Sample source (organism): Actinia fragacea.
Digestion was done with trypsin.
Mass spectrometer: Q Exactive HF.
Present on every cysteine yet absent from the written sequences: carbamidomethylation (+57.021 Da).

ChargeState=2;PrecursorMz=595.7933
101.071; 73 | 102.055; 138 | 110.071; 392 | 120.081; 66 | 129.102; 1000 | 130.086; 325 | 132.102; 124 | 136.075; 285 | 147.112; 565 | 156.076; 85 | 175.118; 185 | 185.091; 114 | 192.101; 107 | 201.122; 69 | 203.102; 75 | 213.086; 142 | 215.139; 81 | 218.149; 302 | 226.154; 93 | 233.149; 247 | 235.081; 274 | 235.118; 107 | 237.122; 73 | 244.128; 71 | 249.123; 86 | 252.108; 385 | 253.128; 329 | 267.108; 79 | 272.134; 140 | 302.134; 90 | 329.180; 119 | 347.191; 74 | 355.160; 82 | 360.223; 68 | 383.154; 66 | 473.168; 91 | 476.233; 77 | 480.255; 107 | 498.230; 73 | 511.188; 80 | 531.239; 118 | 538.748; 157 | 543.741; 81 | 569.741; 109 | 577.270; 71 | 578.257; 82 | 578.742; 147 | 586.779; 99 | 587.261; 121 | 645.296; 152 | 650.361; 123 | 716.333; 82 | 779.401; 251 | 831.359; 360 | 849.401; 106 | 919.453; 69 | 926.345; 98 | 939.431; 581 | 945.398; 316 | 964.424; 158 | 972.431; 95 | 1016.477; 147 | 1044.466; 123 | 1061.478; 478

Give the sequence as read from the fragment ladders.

The 2+ precursor at m/z 595.7933 corresponds to a neutral mass of 1189.572 Da.

Reading from the C-terminal end, the y series starts at water plus a proton (19.018):
y1 147.112: +128.094 = K
y3 360.223: +213.111 = a gap that could be G + R, or N + V
y ion 919.453: +559.230 = a gap of unknown composition
Between the last y ion and the whole peptide (MH+): 271.13 = a gap that could be D + R

For the b series, read from the N-terminus and start from a proton (1.007):
b2 272.134: +271.127 = a gap that could be D + R
b4 498.230: +226.096 = a gap that could be E + P
b5 645.296: +147.066 = F
b6 716.333: +71.037 = A
b7 831.359: +115.026 = D
b8 945.398: +114.039 = N
b9 1044.466: +99.068 = V
Last b ion to whole peptide (MH+, less water): 128.10 = K

Together the steps give <gap 271.127><gap 226.096>FADNVK, with each open stretch written as its mass.

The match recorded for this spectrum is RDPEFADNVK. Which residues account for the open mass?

- RD: calculated 271.128, observed 271.127
- PE: calculated 226.095, observed 226.096
The whole peptide comes to 1189.573 Da, against 1189.572 measured.

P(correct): 0.99
Fragment annotation: y1-H2O (129.102) | y1 (147.112) | b7 (831.359) | y1-NH3 (130.086) | b8 (945.398) | b5 (645.296) | a9 (1016.477) | b2 (272.134) | immonium E (102.055) | b9 (1044.466) | b6 (716.333) | b4 (498.230) | y8 (919.453) | y3 (360.223) | immonium F (120.081)